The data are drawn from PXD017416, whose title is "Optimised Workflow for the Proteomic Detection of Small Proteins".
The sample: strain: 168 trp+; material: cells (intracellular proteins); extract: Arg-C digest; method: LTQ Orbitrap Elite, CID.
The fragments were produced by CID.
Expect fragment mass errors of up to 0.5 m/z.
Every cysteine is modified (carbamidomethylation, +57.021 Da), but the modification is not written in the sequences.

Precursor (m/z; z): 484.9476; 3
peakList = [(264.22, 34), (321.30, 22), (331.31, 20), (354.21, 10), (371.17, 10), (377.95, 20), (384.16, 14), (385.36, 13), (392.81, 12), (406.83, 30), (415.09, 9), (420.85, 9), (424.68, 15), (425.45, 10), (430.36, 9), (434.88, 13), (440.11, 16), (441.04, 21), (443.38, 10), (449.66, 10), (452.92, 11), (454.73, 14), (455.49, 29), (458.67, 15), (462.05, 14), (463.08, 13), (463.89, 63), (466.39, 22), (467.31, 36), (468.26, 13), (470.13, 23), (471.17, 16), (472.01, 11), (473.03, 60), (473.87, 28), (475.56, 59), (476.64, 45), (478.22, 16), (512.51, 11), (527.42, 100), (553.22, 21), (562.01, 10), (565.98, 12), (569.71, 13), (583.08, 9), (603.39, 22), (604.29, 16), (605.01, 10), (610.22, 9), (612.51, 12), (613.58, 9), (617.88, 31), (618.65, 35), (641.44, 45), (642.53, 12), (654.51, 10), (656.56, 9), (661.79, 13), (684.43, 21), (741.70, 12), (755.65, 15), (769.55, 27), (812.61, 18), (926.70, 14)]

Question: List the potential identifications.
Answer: GLKNVTAGANPVGVR
P(correct): 99%
Runners-up: -

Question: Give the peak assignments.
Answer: 264.22 (y5^2), 331.31 (y3), 406.83 (b9^2), 420.85 (y9^2), 430.36 (y4), 463.89 (b10^2), 527.42 (y5), 562.01 (b12^2), 641.44 (y6), 642.53 (y6 M+1), 684.43 (b7), 769.55 (y8), 812.61 (b9)

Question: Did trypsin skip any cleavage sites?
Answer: Uncut after K3; total 1.